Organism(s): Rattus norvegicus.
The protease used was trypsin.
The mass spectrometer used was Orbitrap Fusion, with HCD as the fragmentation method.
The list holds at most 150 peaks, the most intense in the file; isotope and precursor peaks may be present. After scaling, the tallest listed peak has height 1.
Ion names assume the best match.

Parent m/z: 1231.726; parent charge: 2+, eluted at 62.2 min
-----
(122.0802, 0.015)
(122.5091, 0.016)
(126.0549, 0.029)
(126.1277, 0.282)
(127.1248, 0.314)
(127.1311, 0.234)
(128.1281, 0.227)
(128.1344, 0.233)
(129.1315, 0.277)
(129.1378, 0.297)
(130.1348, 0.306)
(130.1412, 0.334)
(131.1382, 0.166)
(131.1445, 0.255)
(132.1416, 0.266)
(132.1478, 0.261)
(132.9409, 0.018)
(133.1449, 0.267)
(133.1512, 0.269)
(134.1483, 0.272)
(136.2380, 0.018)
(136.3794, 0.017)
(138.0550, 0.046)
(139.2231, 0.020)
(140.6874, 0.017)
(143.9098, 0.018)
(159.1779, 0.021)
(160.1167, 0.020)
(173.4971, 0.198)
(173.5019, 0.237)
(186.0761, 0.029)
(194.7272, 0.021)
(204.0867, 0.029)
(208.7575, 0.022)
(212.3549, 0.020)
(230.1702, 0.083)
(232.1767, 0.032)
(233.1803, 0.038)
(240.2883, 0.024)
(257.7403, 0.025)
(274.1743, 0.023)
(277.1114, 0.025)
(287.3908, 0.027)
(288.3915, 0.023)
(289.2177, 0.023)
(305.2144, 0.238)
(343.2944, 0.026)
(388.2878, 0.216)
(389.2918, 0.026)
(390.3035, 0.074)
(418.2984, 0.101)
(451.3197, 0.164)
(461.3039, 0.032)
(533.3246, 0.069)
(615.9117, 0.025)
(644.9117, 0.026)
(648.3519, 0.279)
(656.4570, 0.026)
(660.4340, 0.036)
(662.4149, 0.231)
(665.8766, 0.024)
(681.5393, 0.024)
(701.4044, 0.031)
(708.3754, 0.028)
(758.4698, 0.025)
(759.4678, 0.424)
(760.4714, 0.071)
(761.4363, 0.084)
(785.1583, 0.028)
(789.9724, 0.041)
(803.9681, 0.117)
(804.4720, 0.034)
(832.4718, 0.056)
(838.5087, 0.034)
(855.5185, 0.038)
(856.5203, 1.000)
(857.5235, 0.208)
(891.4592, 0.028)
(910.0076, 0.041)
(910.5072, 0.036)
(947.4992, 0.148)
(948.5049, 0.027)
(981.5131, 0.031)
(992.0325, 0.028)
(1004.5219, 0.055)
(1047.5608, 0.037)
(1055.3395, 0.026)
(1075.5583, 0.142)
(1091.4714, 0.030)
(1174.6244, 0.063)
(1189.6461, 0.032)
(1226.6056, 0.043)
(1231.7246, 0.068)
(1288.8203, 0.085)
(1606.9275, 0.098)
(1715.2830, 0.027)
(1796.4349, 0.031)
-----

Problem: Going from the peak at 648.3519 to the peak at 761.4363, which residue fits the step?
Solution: The spacing comes out at 113.0844. That corresponds to leucine or isoleucine (L/I), residue mass 113.0841.

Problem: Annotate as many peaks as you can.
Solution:
* 126.1277 = reporter
* 127.1248 = reporter
* 127.1311 = reporter
* 128.1281 = reporter
* 128.1344 = reporter
* 129.1315 = reporter
* 129.1378 = reporter
* 130.1348 = reporter
* 130.1412 = reporter
* 131.1382 = reporter
* 131.1445 = reporter
* 132.1416 = reporter
* 132.1478 = reporter
* 133.1449 = reporter
* 133.1512 = reporter
* 134.1483 = reporter
* 305.2144 = cleaved tag
* 390.3035 = a1
* 418.2984 = b1
* 451.3197 = y1
* 533.3246 = b2
* 648.3519 = b3
* 660.4340 = internal GAVK[TMTpro]
* 662.4149 = y3
* 759.4678 = y4
* 760.4714 = y4 isotope
* 761.4363 = b4
* 803.9681 = b10++
* 804.4720 = a5
* 832.4718 = b5
* 856.5203 = y5
* 857.5235 = y5 isotope
* 947.4992 = b6
* 948.5049 = b6 isotope
* 1004.5219 = b7
* 1047.5608 = a8
* 1075.5583 = b8
* 1174.6244 = b9
* 1231.7246 = p++
* 1288.8203 = y6
* 1606.9275 = b10

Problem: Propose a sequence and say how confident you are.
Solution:
1. [TMTpro]-IDDIADGAVK[TMTpro]PPPNK[TMTpro] 0.99

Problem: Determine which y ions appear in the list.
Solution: y1, y3, y4, y5 and y6.

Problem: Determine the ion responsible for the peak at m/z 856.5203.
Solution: That's y5 at m/z 856.5203, in other words the last 5 residues (PPPNK), charge 1+.

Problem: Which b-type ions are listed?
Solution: b1, b2, b3, b4, b5, b6, b7, b8, b9 and b10.

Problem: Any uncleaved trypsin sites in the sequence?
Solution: No missed cleavages.